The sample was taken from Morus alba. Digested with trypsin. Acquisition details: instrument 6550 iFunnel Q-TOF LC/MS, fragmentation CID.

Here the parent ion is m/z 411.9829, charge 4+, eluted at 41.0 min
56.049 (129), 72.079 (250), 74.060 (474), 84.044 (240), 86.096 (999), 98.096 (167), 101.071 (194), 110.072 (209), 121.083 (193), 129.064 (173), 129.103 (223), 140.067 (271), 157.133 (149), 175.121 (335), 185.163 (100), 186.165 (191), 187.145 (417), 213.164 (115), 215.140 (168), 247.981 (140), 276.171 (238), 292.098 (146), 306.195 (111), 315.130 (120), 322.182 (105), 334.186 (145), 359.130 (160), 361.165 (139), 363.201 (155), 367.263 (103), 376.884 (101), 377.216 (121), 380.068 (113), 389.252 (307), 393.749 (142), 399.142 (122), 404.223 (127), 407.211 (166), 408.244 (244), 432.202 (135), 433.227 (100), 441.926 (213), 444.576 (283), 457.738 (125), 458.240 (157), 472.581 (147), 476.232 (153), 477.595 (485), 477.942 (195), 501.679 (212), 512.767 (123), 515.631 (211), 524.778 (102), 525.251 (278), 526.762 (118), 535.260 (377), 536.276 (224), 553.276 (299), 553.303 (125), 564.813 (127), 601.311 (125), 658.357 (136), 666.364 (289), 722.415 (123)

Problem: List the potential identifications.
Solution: TLVLLHHQGEQITR (good, 90%)

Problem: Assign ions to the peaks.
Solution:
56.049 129 n/a
72.079 250 immonium V
74.060 474 a_1
84.044 240 immonium E-H2O
86.096 999 immonium L/I
98.096 167 n/a
101.071 194 immonium Q
110.072 209 immonium H
121.083 193 n/a
129.064 173 n/a
129.103 223 n/a
140.067 271 n/a
157.133 149 n/a
175.121 335 y_1
185.163 100 n/a
186.165 191 n/a
187.145 417 a_2
213.164 115 n/a
215.140 168 b_2
247.981 140 n/a
276.171 238 y_2
292.098 146 n/a
306.195 111 n/a
315.130 120 internal QGE
322.182 105 n/a
334.186 145 n/a
359.130 160 n/a
361.165 139 n/a
363.201 155 n/a
367.263 103 n/a
376.884 101 b_10+++
377.216 121 b_10+++ isotope
380.068 113 n/a
389.252 307 y_3
393.749 142 n/a
399.142 122 n/a
404.223 127 n/a
407.211 166 y_7-H2O++
408.244 244 n/a
432.202 135 n/a
433.227 100 n/a
441.926 213 n/a
444.576 283 y_11+++
457.738 125 n/a
458.240 157 n/a
472.581 147 n/a
476.232 153 y_8-NH3++
477.595 485 y_12+++
477.942 195 n/a
501.679 212 n/a
512.767 123 n/a
515.631 211 n/a
524.778 102 n/a
525.251 278 n/a
526.762 118 n/a
535.260 377 n/a
536.276 224 n/a
553.276 299 y_9++
553.303 125 n/a
564.813 127 b_10++
601.311 125 y_10-NH3++
658.357 136 n/a
666.364 289 y_11++
722.415 123 n/a

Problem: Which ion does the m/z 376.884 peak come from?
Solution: Peak m/z 376.884 -> b_10+++: the first 10 residues (TLVLLHHQGE), charge 3+.

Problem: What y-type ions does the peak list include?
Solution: y1, y2, y3, y9, y11 and y12.